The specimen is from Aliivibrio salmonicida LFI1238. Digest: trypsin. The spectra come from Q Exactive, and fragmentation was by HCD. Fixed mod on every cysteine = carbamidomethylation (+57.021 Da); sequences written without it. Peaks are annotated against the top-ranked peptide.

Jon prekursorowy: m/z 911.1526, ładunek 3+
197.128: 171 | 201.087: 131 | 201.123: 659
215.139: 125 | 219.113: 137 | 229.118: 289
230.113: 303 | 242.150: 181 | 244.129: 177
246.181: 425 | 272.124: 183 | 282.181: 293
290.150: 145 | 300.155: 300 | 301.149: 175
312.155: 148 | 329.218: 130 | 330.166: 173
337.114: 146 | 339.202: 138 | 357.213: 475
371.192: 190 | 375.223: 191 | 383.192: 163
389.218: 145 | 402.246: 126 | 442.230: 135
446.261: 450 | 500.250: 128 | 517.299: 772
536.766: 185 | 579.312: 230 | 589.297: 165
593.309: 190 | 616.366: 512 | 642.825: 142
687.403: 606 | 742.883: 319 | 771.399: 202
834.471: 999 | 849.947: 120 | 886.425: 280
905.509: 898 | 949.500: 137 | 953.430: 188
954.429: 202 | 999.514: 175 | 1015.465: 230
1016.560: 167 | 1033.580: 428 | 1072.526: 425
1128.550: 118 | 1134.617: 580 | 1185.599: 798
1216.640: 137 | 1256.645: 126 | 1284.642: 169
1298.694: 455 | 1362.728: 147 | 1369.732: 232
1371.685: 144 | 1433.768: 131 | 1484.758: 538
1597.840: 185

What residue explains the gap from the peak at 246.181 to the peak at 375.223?
It works out to 129.042, which fits glutamate (E) (residue mass 129.043).

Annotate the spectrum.
197.13 int. LT-H2O; 201.09 int. AE; 201.12 b2; 215.14 int. LT; 219.11 int. AF; 229.12 int. DL; 230.11 int. TQ; 242.15 int. AVA; 244.13 int. SVG; 246.18 y2; 272.12 int. AAE; 282.18 b3-H2O; 290.15 int. AFA; 300.16 int. GLE; 301.15 int. TQA; 312.16 int. DLT-H2O; 329.22 a4; 330.17 int. DLT; 339.20 b4-H2O; 357.21 b4; 371.19 int. VAAE; 375.22 y3; 389.22 int. AFAV; 446.26 y4; 517.30 y5; 536.77 b10++; 593.31 b11++; 616.37 y6; 687.40 y7; 742.88 b14++; 834.47 y8; 849.95 b16++; 905.51 y9; 949.50 b18++; 1072.53 b10; 1134.62 y11; 1216.64 y23++; 1298.69 b12; 1362.73 y13; 1369.73 b13; 1433.77 y14; 1484.76 b14; 1597.84 b15

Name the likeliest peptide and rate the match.
ISVGLEDSRDLIADLTQAFAVAAEVK (prob. 0.99)

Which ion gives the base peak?
m/z 834.471 is identified as y8, representing the last 8 residues (FAVAAEVK), charge 1+.

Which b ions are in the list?
b2, b4, b10, b11, b12, b13, b14, b15, b16 and b18.

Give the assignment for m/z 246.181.
m/z 246.181 is assigned as y2, that is, the last 2 residues (VK), charge 1+.